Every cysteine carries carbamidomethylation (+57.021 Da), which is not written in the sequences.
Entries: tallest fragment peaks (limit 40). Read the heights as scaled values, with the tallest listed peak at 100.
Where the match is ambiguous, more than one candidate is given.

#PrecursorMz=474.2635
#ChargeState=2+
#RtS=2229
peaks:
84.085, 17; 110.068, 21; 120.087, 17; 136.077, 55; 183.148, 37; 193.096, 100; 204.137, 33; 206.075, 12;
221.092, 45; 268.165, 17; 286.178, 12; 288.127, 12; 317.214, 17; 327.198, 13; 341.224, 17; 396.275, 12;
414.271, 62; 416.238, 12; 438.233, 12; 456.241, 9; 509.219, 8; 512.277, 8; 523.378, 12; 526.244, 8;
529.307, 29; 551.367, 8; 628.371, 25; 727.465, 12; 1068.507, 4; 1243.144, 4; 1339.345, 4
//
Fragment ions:
204.137 y2 +GK
317.214 y3 +L
414.271 y4 +P
529.307 y5 +D
628.371 y6 +V
221.092 b2 +GY
512.277 y5-NH3
193.096 a2
268.165 int(PLG)
136.077 imm. Y
Candidate sequences:
1) GYVVDPLGK 0.99
Error: +0.1 ppm; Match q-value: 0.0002; Precursor neutral mass: 946.512 Da; Residues whose order the peaks leave open: G1-Y2, G8-K9

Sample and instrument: Digestion protease: trypsin.